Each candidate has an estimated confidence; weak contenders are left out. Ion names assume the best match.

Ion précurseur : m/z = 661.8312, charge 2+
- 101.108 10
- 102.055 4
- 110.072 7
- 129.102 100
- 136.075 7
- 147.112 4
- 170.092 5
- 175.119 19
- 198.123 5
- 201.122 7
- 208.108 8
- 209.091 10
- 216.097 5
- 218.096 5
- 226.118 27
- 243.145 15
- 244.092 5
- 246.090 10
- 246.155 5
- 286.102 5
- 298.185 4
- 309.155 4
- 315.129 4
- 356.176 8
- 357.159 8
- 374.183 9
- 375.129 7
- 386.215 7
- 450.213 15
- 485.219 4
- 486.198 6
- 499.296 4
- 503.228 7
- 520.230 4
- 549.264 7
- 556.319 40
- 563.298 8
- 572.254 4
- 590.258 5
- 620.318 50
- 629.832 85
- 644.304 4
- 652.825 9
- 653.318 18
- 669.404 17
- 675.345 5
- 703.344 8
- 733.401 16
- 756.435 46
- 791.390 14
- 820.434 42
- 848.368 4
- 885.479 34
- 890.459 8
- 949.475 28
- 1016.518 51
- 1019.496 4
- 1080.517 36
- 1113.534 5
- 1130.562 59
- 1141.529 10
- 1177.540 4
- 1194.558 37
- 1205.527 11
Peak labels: y1 +R = 175.119; y2 +A = 246.155; y4 +GM[+15.9949] = 450.213; y5 +L = 563.298; y6 +G = 620.318; y7 +I = 733.401; y8 +S = 820.434; y9 +E = 949.475; y10 +M = 1080.517; y11 +N = 1194.558; b2 +KN = 243.145; b3 +M = 374.183; b4 +E = 503.228; b5 +S = 590.258; b6 +I = 703.344; y4-64 = 386.215; y5-64 = 499.296; y6-64 = 556.319; y7-64 = 669.404; y8-64 = 756.435; y9-64 = 885.479; y10-64 = 1016.518; y11-64 = 1130.562; y11-17 = 1177.540; b2-17 = 226.118; b3-18 = 356.176; b3-17 = 357.159; b4-18 = 485.219; b4-17 = 486.198; b5-18 = 572.254; a1 = 101.108; a6 = 675.345; precursor-64^2 = 629.832; precursor-18^2 = 652.825; precursor-17^2 = 653.318; imm(E) = 102.055
Shortlist:
1. KNMESIGLGM[+15.9949]AR - 99%
Mods: oxidation on M10
Calculated monoisotopic mass: 1321.6482 Da
Mass error: -0.3 ppm
Matched intensity: 73%
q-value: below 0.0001
Measured neutral mass: 1321.648 Da

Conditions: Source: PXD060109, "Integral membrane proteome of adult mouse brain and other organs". The sample is from Mus musculus. Conditions of this sample: genotype: wild type; material: bladder; extract: integral membrane fraction (carbonate-extracted); time: adult. The proteins had been digested by trypsin.